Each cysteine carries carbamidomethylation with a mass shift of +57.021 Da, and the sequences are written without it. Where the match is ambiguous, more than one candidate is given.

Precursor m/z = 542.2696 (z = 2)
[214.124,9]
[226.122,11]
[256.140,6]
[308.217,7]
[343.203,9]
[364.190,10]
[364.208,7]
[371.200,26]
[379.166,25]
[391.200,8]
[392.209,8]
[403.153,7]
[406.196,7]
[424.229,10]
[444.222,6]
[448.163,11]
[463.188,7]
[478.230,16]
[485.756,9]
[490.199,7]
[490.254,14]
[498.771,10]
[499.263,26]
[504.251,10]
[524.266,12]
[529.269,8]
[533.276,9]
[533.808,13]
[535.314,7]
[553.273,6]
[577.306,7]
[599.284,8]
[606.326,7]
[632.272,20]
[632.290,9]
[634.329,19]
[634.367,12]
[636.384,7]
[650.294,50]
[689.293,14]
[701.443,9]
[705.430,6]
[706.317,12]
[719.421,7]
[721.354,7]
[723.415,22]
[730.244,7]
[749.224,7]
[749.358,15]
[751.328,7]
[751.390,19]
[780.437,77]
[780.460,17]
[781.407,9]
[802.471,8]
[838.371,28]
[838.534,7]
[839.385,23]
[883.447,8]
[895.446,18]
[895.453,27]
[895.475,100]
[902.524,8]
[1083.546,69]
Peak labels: 636.384 is y5; 723.415 is y6 +S; 780.437 is y7 +G; 895.453 is y8 +D; 838.371 is b8; 343.203 is y3-H2O; 490.254 is y9-NH3++; 706.317 is b7-NH3; 533.276 is prec-H2O++; 1083.546 is prec
Peptide: STDGSFKDVK (99%)
Mods: none | Calculated monoisotopic mass: 1082.5244 Da | Error: +0.2 ppm | Intensity explained: 28% | Bond coverage: 5 of 9 | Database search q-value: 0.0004 | Neutral mass: 1082.525 Da | Residues the ladder does not order: S1-T2, F6-D8, V9-K10

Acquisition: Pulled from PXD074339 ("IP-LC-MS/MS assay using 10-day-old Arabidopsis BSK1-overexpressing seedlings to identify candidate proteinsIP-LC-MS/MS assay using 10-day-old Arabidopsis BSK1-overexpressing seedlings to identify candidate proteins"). The sample material stems from Arabidopsis thaliana. The sample: material: seedlings; time: 10 days; extract: anti-GFP immunoprecipitation. Protease for the digest: trypsin. Fragment spectra were generated by CID and measured on timsTOF Pro.